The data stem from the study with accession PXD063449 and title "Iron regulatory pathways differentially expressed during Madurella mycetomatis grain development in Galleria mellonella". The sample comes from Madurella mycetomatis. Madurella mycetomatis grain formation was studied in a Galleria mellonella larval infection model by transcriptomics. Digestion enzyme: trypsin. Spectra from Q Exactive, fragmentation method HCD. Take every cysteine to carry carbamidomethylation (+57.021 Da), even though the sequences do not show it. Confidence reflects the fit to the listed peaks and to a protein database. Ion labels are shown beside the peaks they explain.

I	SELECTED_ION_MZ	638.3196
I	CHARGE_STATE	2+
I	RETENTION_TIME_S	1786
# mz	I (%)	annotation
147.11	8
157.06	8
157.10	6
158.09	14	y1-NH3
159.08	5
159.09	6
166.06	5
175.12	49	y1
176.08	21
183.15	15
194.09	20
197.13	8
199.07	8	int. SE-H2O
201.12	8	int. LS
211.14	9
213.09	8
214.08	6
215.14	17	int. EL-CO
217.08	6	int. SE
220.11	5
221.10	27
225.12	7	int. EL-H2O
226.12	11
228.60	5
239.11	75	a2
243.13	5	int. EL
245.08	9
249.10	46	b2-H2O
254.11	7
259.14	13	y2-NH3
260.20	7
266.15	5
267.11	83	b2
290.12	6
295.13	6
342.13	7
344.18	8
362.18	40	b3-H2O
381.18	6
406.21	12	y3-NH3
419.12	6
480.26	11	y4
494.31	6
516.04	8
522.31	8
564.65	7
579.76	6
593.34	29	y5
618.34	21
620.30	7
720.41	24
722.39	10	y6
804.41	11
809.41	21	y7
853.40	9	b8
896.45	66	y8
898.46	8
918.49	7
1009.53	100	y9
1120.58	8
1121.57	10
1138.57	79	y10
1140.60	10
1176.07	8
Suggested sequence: HELSSELGFTR
Estimated confidence: 99%
Monoisotopic mass: 1274.6255 Da; Matched intensity: 65%; Bonds covered: 9 of 10; Observed mass: 1274.625 Da